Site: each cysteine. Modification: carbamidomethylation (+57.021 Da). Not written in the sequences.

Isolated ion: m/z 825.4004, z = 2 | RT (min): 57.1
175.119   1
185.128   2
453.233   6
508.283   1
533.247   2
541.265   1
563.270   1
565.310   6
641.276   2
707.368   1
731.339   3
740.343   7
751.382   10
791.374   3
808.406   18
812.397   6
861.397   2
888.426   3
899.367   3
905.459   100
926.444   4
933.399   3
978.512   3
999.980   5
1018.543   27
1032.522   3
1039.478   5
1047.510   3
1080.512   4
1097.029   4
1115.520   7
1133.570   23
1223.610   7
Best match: SMANLDLPGWGYGIR
Certainty: probable
Alternative assignments: none
PTMs: none
Molecular formula: C74H112N20O21S
Theoretical neutral mass: 1648.8032 Da
Bonds covered: 8 of 14
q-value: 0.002
From protein: Alpha-1,4 glucan phosphorylase (PPAR00522_LOCUS10682, A0A7S0V133)
Measured neutral mass: 1648.786 Da
Residues whose order the peaks leave open: S1-L5, Y12-I14
Ions assigned:
y(1)+ +R 175.119
y(4)+ +YGI 508.283
y(5)+ +G 565.310
y(6)+ +W 751.382
y(7)+ +G 808.406
y(8)+ +P 905.459
y(8)++ 453.233
y(9)+ +L 1018.543
y(10)+ +D 1133.570
y(7)-NH3+ 791.374
y(8)-NH3+ 888.426
y(13)-H2O++ 707.368

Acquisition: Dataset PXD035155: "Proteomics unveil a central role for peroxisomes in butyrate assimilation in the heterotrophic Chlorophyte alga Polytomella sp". The biological material was derived from Polytomella sp. SAG 198.80. Conditions of this sample: strain: SAG 198.80; material: cells; medium: HBP medium with butyrate (1 gC/L); time: exponential growth phase. Protease for the digest: trypsin. MS/MS acquired on Q Exactive HF.